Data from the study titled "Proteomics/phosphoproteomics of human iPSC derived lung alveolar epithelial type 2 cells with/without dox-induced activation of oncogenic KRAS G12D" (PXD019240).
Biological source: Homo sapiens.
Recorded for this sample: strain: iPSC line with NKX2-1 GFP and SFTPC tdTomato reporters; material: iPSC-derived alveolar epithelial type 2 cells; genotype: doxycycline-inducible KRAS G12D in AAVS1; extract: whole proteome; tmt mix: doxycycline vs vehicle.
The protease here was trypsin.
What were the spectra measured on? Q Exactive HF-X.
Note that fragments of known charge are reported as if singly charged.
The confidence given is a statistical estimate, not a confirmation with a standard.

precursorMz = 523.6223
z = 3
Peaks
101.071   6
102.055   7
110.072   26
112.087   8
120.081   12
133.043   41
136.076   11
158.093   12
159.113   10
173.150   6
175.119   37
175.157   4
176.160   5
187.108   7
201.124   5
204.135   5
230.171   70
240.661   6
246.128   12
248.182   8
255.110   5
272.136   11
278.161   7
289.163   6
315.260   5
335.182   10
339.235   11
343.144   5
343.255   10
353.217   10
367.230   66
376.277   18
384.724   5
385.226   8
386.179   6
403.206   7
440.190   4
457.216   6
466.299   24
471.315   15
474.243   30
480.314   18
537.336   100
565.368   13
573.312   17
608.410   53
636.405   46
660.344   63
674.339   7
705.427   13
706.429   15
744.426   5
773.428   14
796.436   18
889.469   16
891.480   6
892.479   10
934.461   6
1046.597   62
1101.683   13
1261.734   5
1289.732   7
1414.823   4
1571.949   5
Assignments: H immonium 110.07, R-NH3 immonium 112.09, C(cam) immonium 133.04, y(1)-NH3 158.09, internal-SV-CO 159.11, y(1) 175.12, internal-SV 187.11, internal-IS 201.12, whole tag 230.17, b(2)²⁺ 240.66, y(2)-NH3 272.14, y(2) 289.16, a(1) 339.24, b(1) 367.23, y(3)-NH3 386.18, y(3) 403.21, y(4)-NH3 457.22, y(4) 474.24, b(2) 480.31, b(3) 537.34, y(5) 573.31, a(4) 608.41, b(4) 636.41, y(6) 660.34, y(7) 773.43, b(5) 796.44
Sequence: [TMT6plex]-HIGVC[Carbamidomethyl]ISVANNR, probability 70% / [TMT6plex]-HLGVC[Carbamidomethyl]ISVANNR, probability 30%
I/L variants: identical fragment masses.